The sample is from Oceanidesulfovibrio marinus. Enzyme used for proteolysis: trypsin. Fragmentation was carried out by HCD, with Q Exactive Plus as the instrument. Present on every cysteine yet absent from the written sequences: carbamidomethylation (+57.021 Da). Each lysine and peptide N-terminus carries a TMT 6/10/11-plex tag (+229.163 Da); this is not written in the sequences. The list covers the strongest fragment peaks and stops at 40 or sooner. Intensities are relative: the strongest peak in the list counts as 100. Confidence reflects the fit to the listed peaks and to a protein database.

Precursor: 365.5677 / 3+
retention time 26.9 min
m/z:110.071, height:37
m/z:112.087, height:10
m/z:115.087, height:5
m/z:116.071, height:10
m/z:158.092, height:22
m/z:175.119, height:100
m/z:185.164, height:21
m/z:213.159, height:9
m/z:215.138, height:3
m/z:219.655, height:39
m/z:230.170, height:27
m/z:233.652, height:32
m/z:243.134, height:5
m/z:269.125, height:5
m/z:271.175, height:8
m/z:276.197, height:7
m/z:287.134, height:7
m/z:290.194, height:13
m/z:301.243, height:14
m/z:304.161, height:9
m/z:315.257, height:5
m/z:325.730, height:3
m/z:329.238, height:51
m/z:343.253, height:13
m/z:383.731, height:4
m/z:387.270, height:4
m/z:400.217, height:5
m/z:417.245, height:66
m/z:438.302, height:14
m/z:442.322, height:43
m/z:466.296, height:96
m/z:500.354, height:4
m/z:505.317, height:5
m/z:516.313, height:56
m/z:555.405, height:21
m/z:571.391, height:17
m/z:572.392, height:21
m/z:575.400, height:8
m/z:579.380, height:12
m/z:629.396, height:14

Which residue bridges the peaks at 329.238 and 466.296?
The peaks are 137.058 apart, matching histidine (H) with residue mass 137.059.

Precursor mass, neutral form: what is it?
Result 1093.681 Da; calc: (m/z − 1.00728) × 3.

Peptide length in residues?
A total of 7 residues.

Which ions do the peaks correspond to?
y(1) +R 175.119
y(2) +E 304.161
y(3) +L 417.245
y(4) +V 516.313
y(5) +L 629.396
y(6)++ +H 383.731
b(1) +V 329.238
b(2) +H 466.296
b(2)++ 233.652
b(3) +L 579.380
b(3)++ 290.194
y(1)-NH3 158.092
y(2)-NH3 287.134
y(3)-NH3 400.217
a(1) 301.243
a(2) 438.302
internal LV-CO 185.164
internal LV 213.159
internal LE-CO 215.138
internal LE 243.134
imm H 110.071
imm R-NH3 112.087
intact tag 230.170

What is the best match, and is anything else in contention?
VHLVLER
Estimated confidence: near certain, 99%

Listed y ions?
y1, y2, y3, y4, y5 and y6.

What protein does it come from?
Uncharacterized protein (DQK91_08450, A0A6P1ZJ42), residues 197 to 203 (not unique: other genes encoding it, 1).

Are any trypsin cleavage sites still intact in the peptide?
The peptide contains none.